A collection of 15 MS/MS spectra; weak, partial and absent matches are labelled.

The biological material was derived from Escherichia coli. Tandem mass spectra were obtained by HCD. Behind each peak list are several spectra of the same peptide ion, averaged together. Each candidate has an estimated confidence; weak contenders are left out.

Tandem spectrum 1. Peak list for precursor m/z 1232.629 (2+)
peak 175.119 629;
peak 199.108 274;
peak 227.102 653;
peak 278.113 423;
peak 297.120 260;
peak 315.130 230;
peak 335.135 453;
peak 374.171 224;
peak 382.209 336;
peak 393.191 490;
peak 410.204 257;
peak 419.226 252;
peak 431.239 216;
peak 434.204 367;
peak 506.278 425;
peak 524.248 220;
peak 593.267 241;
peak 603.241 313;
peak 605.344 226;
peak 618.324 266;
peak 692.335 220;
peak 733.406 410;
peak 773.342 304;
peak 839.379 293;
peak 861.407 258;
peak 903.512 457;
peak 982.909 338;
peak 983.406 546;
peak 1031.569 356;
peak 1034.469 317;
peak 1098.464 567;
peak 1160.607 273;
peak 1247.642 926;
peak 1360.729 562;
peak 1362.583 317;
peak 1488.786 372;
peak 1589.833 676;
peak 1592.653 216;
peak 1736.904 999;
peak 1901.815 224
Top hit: EQGINSVFTQLSEQGIQVLSMR (prob. 99%)
Interpreted peaks: {"1736.904": "y15", "1247.642": "y11", "1589.833": "y14", "175.119": "y1", "1360.729": "y12", "393.191": "y3", "903.512": "y8", "506.278": "y4", "733.406": "y6", "1488.786": "y13", "1031.569": "y9", "1160.607": "y10", "297.120": "b3-H2O", "410.204": "b4-H2O", "315.130": "b3", "605.344": "y5", "524.248": "b5-H2O", "431.239": "VLSM internal"}

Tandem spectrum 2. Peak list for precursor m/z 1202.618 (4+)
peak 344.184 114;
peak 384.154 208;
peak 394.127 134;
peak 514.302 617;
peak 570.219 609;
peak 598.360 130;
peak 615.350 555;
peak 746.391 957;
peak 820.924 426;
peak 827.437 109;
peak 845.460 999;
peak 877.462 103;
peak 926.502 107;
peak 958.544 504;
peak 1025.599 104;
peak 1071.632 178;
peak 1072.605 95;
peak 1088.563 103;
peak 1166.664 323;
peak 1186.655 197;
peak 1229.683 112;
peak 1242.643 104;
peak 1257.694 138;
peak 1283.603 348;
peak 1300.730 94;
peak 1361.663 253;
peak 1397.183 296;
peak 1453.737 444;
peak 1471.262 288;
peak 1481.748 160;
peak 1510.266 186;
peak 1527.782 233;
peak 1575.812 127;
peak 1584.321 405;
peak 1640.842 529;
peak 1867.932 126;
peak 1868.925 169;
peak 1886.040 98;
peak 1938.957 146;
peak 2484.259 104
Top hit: DYDFSISDALRPLTSSVAGFLNLSGKGEILPGNDADLLVMTPELR (prob. 90%)
Interpreted peaks: {"845.460": "y7", "746.391": "y6", "514.302": "y4", "570.219": "PGNDAD internal", "615.350": "y5", "1640.842": "y15", "958.544": "y8", "820.924": "y15++", "1584.321": "b30++", "1283.603": "b11", "1527.782": "b29++", "384.154": "PGND internal", "1186.655": "y10", "1071.632": "y9", "1868.925": "b36++", "1938.957": "b18", "1257.694": "y11", "394.127": "b3", "1575.812": "b30-NH3++", "1867.932": "b17", "877.462": "y16++"}

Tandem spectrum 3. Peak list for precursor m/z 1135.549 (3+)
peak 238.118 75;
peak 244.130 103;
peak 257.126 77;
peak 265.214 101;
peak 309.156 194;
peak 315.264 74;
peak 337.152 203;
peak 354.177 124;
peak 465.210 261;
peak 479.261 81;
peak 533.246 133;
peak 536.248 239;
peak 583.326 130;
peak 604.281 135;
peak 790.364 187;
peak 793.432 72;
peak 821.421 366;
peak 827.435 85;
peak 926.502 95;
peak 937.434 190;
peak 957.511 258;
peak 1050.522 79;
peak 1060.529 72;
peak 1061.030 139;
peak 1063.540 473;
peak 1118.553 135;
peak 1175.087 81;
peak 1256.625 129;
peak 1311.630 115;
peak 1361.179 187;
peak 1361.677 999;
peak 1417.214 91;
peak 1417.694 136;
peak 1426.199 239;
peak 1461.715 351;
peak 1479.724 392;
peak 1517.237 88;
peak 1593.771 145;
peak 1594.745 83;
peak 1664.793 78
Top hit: EPGAQAEPLYLDVMTALAEAFN(+0.98)N(+0.98)GERETLPR (prob. 90%)
Interpreted peaks: {"1361.677": "y24++", "1461.715": "y26++", "465.210": "b5-H2O", "957.511": "y8", "1426.199": "y25++", "536.248": "b6-H2O", "337.152": "b4-H2O", "937.434": "y17-NH3++", "1061.030": "y19++", "1417.694": "y25-NH3++", "1118.553": "y20++", "1256.625": "y22++", "354.177": "PGAQ internal", "1417.214": "y25-H2O++", "1517.237": "y27-NH3++", "479.261": "y8++", "1175.087": "y21++", "257.126": "GAQ internal"}

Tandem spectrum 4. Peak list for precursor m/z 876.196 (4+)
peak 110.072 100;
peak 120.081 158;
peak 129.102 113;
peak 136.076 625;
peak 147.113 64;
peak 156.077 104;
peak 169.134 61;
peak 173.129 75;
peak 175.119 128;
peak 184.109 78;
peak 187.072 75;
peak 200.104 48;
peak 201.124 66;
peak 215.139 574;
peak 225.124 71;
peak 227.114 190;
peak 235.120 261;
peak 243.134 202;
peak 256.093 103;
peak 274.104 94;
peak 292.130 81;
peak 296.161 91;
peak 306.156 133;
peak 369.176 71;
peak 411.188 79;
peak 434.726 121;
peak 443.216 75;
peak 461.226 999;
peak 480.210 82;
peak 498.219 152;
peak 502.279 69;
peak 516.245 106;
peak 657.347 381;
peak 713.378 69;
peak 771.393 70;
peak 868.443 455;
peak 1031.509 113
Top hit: EIADSIGAYLFVDMAHVAGLVAAGVYPNPVPHAH (prob. 90%)
Interpreted peaks: {"461.226": "y4", "136.076": "immonium Y", "215.139": "a2", "868.443": "y8", "657.347": "y6", "235.120": "PH internal", "243.134": "b2", "227.114": "y2", "120.081": "immonium F", "498.219": "b5-H2O", "306.156": "PHA internal", "434.726": "y8++", "1031.509": "y9", "156.077": "y1", "256.093": "ADS-H2O internal", "110.072": "immonium H", "274.104": "ADS internal", "296.161": "b3-H2O", "292.130": "GAY internal", "411.188": "b4-H2O", "187.072": "AD internal", "443.216": "y4-H2O", "173.129": "SI-CO internal", "225.124": "b2-H2O", "771.393": "y7", "502.279": "PVPHA internal", "201.124": "SI internal", "200.104": "AAG internal"}

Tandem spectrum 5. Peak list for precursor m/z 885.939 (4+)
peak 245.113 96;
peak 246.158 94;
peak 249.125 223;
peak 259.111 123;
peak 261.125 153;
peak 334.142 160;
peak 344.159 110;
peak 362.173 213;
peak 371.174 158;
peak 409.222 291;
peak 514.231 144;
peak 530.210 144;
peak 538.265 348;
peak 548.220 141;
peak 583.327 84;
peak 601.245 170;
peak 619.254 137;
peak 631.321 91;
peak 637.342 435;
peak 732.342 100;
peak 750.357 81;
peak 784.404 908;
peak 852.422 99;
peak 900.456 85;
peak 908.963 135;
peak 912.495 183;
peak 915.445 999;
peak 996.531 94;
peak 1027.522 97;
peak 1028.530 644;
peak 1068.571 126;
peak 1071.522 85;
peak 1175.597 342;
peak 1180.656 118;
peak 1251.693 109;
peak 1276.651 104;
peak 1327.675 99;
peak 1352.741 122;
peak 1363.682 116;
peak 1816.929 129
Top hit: EFGMTAIANGISLHGGFLPYTSTFLMFVEYAR (prob. 90%)
Interpreted peaks: {"915.445": "y7", "784.404": "y6", "1028.530": "y8", "637.342": "y5", "538.265": "y4", "1175.597": "y9", "409.222": "y3", "249.125": "a2", "362.173": "PYT internal", "334.142": "b3", "261.125": "y4-NH3++", "548.220": "b5-H2O", "619.254": "b6-H2O", "908.963": "b18++", "1816.929": "b18", "259.111": "b2-H2O", "1363.682": "y11", "344.159": "PYT-H2O internal", "1276.651": "y10", "732.342": "b7-H2O", "852.422": "b17++", "246.158": "y2", "900.456": "b18-NH3++", "750.357": "b7"}

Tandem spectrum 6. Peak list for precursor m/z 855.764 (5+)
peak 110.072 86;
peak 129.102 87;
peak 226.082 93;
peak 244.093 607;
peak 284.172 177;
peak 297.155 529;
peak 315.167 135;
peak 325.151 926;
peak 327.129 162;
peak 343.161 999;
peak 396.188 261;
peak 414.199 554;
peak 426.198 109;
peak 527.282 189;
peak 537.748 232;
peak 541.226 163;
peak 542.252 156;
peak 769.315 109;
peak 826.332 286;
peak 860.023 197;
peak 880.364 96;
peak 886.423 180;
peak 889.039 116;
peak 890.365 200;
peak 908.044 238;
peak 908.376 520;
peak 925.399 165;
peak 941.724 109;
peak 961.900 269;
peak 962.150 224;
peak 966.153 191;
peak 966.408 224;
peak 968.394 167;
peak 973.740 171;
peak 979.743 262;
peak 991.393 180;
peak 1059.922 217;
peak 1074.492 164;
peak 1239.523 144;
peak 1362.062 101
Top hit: ENVAPNNVDNN(+0.98)GVNTGSGGTMLHSDGSSMNNDGMTKDEEHK (prob. 50%); alternatively ENVAPN(+0.98)NVDNNGVNTGSGGTMLHSDGSSMNNDGMTKDEEHK (prob. 15%); alternatively ENVAPNN(+0.98)VDNNGVNTGSGGTMLHSDGSSMNNDGMTKDEEHK (prob. 10%); alternatively ENVAPNNVDN(+0.98)NGVNTGSGGTMLHSDGSSMNNDGMTKDEEHK (prob. 10%); alternatively something else (prob. 15%)
Interpreted peaks for the first candidate: {"343.161": "b3", "325.151": "b3-H2O", "244.093": "b2", "414.199": "b4", "908.376": "y26+++ isotope", "979.743": "y28+++", "396.188": "b4-H2O", "908.044": "y26+++", "537.748": "y9++", "1059.922": "y19++", "890.365": "y16++", "860.023": "y24+++", "886.423": "y7", "991.393": "y18++", "284.172": "y2", "1074.492": "y9", "542.252": "y4", "1239.523": "b12", "315.167": "a3", "889.039": "y25+++", "941.724": "y27+++", "226.082": "b2-H2O", "129.102": "y1-H2O", "110.072": "immonium H"}

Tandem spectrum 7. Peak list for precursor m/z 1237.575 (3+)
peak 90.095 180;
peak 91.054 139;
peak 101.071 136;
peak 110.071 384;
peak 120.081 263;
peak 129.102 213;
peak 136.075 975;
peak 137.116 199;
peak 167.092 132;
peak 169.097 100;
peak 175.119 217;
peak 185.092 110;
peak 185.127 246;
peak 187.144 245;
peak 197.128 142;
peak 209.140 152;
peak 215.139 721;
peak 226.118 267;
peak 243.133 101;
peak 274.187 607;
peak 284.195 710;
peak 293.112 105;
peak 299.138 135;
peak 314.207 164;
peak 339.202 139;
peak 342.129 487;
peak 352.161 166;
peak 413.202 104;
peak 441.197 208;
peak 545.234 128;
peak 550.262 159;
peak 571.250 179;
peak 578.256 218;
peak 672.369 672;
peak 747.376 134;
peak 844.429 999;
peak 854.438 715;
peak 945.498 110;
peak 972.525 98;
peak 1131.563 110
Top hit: E(-18.01)IPDEVHVDPYLC(+57.02)TYYYEINN(+0.98)QKPPFNDVR (prob. 35%); alternatively E(-18.01)IPDEVHVDPYLC(+57.02)TYYYEIN(+0.98)NQKPPFNDVR (prob. 20%); alternatively something else (prob. 45%)
Interpreted peaks for the first candidate: {"844.429": "y7", "136.075": "immonium Y", "274.187": "y2", "342.129": "PDE internal", "110.071": "immonium H", "120.081": "immonium F", "578.256": "PDEVH internal", "175.119": "y1", "441.197": "PDEV internal", "571.250": "PPFND internal", "352.161": "HVD internal", "197.128": "a2", "101.071": "immonium Q", "747.376": "y6", "972.525": "y8"}

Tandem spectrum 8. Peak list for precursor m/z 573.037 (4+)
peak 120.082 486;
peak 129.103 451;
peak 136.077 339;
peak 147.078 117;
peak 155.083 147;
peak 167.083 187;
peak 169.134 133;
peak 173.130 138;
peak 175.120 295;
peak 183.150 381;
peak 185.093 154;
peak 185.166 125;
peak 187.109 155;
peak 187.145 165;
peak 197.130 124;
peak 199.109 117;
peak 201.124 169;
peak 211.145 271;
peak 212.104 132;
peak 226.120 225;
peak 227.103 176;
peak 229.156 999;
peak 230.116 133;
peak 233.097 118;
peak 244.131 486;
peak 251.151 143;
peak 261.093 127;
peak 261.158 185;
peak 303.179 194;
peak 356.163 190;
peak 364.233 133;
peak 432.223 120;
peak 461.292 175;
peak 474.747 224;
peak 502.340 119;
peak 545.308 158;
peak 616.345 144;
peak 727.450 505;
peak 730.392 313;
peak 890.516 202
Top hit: E(-18.01)MLLDAM(+15.99)ENPEKYPQLTIR (prob. 80%); alternatively E(-18.01)M(+15.99)LLDAMENPEKYPQLTIR (prob. 10%)
Interpreted peaks for the first candidate: {"727.450": "y6", "136.077": "immonium Y", "175.120": "y1", "890.516": "y7", "356.163": "b3", "364.233": "y6++", "502.340": "y4"}

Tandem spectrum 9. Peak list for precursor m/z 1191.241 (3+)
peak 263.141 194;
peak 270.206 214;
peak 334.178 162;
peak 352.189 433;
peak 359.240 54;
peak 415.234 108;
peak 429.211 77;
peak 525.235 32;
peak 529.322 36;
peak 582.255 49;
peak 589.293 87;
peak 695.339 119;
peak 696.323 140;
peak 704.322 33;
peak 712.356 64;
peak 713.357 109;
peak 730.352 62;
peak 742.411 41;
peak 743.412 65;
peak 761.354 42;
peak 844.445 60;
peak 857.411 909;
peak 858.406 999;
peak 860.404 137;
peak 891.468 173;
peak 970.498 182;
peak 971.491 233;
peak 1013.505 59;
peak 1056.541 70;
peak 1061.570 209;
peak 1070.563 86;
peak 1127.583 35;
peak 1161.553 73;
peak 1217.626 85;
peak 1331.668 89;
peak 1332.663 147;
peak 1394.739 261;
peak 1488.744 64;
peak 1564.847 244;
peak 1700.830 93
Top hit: EAN(+0.98)NLGIPVFAIVDTNSDPDGVDFVIPGN(+0.98)DDAIR (prob. 45%); alternatively EANN(+0.98)LGIPVFAIVDTNSDPDGVDFVIPGN(+0.98)DDAIR (prob. 45%)
Interpreted peaks for the first candidate: {"858.406": "y8", "971.491": "y9", "891.468": "b9-H2O", "1332.663": "y12", "696.323": "b7-NH3", "695.339": "b7-H2O", "713.357": "b7", "415.234": "PVFA internal", "1700.830": "y16", "589.293": "y5", "1070.563": "y10", "1217.626": "y11", "1056.541": "b10", "1488.744": "y14", "359.240": "y3", "582.255": "b6-H2O", "761.354": "y7", "1127.583": "b11", "704.322": "y6", "525.235": "b5-H2O"}

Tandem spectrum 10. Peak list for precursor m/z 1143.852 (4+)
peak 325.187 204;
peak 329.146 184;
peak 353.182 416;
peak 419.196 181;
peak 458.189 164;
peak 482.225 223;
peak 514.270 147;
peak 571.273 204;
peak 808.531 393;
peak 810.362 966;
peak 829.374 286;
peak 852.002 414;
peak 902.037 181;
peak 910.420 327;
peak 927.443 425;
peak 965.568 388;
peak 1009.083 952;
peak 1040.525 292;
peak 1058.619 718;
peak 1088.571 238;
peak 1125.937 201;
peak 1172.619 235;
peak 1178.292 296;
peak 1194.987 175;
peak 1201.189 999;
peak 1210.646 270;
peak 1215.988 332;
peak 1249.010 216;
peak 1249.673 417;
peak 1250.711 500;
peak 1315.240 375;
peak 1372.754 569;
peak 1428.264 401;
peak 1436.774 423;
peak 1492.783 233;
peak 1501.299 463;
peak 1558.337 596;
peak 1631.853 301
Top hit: EQLEDNVVLGTLM(+15.99)LEQDEVDGLVSGAVHTTANTIRPPLQLIK (prob. 90%)
Interpreted peaks: {"1201.189": "y23++", "810.362": "b7-H2O", "1009.083": "y19++", "1058.619": "y20++", "1372.754": "y26++", "1250.711": "y24++", "1501.299": "y28++", "927.443": "b8", "1436.774": "y27++", "353.182": "b3-H2O", "852.002": "y15++", "1428.264": "y27-NH3++", "808.531": "y7", "965.568": "y18++", "1315.240": "y25++", "1215.988": "y34+++", "910.420": "b8-NH3", "1178.292": "y33+++", "1040.525": "b9", "1492.783": "y28-NH3++", "482.225": "b4-H2O", "1249.010": "y35+++", "329.146": "DNV internal", "419.196": "GTLM(+15.99) internal", "458.189": "EDNV internal"}

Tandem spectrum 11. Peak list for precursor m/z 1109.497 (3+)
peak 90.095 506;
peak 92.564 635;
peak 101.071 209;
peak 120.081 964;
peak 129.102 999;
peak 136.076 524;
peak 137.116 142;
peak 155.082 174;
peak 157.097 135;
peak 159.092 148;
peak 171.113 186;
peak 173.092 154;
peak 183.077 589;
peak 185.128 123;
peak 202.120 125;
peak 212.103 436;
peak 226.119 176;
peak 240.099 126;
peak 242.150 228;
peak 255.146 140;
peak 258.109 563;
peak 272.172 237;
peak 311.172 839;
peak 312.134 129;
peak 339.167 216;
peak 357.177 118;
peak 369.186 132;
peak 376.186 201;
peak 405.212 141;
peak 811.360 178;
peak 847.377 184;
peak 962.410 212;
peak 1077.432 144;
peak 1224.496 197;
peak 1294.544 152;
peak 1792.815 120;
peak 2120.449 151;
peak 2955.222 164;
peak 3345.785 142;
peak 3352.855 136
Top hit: EAGVQEADFLANVDKLSEDAFDDQCTGAN(+0.98)PR (prob. 60%); alternatively something else (prob. 40%)
Interpreted peaks: {"120.081": "immonium F", "183.077": "b2-H2O", "258.109": "b3", "272.172": "y2", "339.167": "b4-H2O", "101.071": "immonium Q", "376.186": "DFL internal", "1224.496": "y11", "847.377": "y8", "173.092": "a2", "1077.432": "y10", "255.146": "y2-NH3", "369.186": "y3-H2O", "240.099": "b3-H2O", "357.177": "b4"}

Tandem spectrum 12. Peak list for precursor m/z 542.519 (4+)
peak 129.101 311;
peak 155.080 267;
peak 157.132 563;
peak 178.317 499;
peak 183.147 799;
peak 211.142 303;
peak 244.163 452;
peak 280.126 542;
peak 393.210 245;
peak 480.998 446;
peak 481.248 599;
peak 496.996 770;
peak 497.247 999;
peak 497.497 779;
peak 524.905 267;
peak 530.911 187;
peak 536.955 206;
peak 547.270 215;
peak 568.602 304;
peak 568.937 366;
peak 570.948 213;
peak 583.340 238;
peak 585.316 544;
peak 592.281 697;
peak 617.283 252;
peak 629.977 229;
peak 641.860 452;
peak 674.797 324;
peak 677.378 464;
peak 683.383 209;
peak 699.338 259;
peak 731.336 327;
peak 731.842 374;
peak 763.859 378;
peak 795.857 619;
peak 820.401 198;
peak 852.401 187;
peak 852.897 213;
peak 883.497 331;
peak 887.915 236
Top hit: E(-18.01)APLAIELDHDKVM(+15.99)NM(+15.99)QAK (prob. 90%)
Interpreted peaks: {"497.247": "y17++++ isotope", "497.497": "y17++++ 2nd isotope", "496.996": "y17++++", "592.281": "y15+++", "795.857": "y13++", "280.126": "b3", "763.859": "y13-CH4SO++", "731.842": "y12++ isotope", "568.937": "y14+++ isotope", "731.336": "y12++", "674.797": "y11++", "129.101": "y1-H2O", "568.602": "y14+++", "155.080": "a2", "699.338": "y12-CH4SO++", "617.283": "y10++", "393.210": "b4", "887.915": "y15++", "629.977": "y16+++", "852.897": "y14++ isotope", "820.401": "y14-CH4SO++", "530.911": "y13+++", "852.401": "y14++"}

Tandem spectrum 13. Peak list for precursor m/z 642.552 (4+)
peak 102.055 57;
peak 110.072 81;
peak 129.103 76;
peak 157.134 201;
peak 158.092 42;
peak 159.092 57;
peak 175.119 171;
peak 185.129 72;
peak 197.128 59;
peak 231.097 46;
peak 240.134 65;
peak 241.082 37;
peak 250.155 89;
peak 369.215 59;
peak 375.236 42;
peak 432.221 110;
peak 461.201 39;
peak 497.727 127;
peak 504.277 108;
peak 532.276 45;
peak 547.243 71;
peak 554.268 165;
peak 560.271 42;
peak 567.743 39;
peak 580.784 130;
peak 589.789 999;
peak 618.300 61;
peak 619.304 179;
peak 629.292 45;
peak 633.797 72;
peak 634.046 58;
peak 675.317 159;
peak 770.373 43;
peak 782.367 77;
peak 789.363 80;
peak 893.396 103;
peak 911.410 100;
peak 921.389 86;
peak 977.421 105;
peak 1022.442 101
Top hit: EELEREN(+0.98)NHLKEQQNGWQER (prob. 35%); alternatively EELERENN(+0.98)HLKEQQNGWQER (prob. 35%); alternatively EELERENNHLKEQQN(+0.98)GWQER (prob. 15%)
Interpreted peaks for the first candidate: {"175.119": "y1", "675.317": "y5", "432.221": "y3", "110.072": "immonium H", "789.363": "y6", "618.300": "y4", "159.092": "immonium W", "102.055": "a1", "231.097": "a2", "770.373": "y18+++", "158.092": "y1-NH3", "567.743": "b9-H2O++", "241.082": "b2-H2O"}

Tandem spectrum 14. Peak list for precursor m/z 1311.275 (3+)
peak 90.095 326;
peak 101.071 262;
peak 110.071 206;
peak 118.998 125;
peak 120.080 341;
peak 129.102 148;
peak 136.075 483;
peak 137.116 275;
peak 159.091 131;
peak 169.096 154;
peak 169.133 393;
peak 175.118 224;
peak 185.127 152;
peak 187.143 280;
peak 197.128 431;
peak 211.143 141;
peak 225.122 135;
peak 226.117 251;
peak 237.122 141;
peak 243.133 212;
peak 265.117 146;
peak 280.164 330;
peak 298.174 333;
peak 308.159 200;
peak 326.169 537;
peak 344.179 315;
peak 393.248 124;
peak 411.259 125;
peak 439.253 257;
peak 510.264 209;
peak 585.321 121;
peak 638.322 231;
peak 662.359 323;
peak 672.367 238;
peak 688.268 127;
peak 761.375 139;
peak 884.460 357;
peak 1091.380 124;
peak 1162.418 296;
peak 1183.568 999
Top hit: ELTIQPGCSSGQAC(+57.02)ENALPVTYSNVEPSDFVQTFSR (prob. 60%); alternatively something else (prob. 40%)
Interpreted peaks: {"1183.568": "y10", "326.169": "b3-H2O", "136.075": "immonium Y", "197.128": "PV internal", "169.133": "PV-CO internal", "884.460": "y7", "120.080": "immonium F", "298.174": "PVT internal", "280.164": "PVT-H2O internal", "344.179": "b3", "101.071": "immonium Q", "439.253": "b4-H2O", "226.117": "QP internal", "638.322": "y5", "175.118": "y1", "243.133": "b2", "510.264": "y4", "185.127": "AL internal", "265.117": "TY internal", "211.143": "LP internal", "237.122": "TY-CO internal", "225.122": "b2-H2O", "411.259": "LPVT internal", "585.321": "b5"}

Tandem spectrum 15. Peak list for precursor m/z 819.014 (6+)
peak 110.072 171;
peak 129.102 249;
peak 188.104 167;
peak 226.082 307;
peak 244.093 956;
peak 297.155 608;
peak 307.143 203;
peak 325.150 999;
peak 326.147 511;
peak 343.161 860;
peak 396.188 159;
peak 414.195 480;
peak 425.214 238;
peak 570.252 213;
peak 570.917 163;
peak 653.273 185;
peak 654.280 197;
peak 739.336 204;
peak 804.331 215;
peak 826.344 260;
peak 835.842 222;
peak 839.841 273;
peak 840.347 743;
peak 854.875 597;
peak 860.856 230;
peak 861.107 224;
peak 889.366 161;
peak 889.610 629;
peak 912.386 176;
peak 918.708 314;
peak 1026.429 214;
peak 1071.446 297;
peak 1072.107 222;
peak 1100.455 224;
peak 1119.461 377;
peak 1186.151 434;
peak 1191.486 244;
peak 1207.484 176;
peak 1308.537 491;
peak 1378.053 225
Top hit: ENVAPNNVDNN(+0.98)GVNTGSGGTMLHSDGSSMNNDGMTKDEEHKNTMC(+57.02)K (prob. 60%); alternatively ENVAPNNVDN(+0.98)NGVNTGSGGTMLHSDGSSMNNDGMTKDEEHKNTMC(+57.02)K (prob. 10%); alternatively ENVAPNNVDNNGVN(+0.98)TGSGGTMLHSDGSSMNNDGMTKDEEHKNTMC(+57.02)K (prob. 10%); alternatively something else (prob. 20%)
Interpreted peaks for the first candidate: {"325.150": "b3-H2O", "244.093": "b2", "343.161": "b3", "854.875": "y14++", "326.147": "PNN internal", "414.195": "b4", "1119.461": "y31+++", "226.082": "b2-H2O", "1071.446": "y29+++", "129.102": "y1-H2O", "425.214": "PNNV internal", "1100.455": "y30+++", "1026.429": "y17++", "570.252": "y14+++", "739.336": "b7", "307.143": "y2", "654.280": "PNNVDN internal", "653.273": "y5", "1207.484": "y21++", "912.386": "y15++", "110.072": "immonium H", "396.188": "b4-H2O"}